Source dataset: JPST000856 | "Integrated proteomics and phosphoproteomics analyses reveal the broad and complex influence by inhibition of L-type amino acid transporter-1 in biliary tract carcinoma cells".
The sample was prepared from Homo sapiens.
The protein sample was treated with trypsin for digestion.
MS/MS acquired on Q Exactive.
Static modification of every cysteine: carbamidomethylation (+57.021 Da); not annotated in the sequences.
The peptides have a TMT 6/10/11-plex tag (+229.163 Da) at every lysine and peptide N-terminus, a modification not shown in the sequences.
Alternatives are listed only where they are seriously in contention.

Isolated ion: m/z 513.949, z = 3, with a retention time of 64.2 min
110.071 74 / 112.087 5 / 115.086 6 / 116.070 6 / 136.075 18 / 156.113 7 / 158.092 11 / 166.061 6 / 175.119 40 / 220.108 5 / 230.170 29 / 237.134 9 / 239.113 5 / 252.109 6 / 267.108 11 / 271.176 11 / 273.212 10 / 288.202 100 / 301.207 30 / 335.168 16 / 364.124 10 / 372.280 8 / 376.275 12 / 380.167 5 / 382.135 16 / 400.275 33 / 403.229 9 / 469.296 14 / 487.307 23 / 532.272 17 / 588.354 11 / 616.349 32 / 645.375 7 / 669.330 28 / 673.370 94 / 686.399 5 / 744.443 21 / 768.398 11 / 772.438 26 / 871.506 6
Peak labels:
175.12: y1
288.20: y2
403.23: y3
532.27: y4
669.33: y5
335.17: y5++
768.40: y6
301.21: b1
400.28: b2
487.31: b3
616.35: b4
673.37: b5
772.44: b6
871.51: b7
158.09: y1-NH3
271.18: y2-NH3
469.30: b3-H2O
273.21: a1
372.28: a2
588.35: a4
645.38: a5
744.44: a6
237.13: VH internal
239.11: HE-CO internal
267.11: HE internal
364.12: HED-H2O internal
382.14: HED internal
110.07: immonium H
112.09: immonium R-NH3
230.17: intact tag
Suggested sequence: AVSEGVVHEDLR
P(correct): 99%
Other candidates: n/a
Chemical formula: C63[13C]4H111N18[15N]O22
Monoisotopic mass: 1538.8256 Da
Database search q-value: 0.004
Protein match: Nucleolar protein 56 (NOP56, O00567)
Species: Homo sapiens
Cleavage: one end was not made by the enzyme
Order not shown by the fragments: none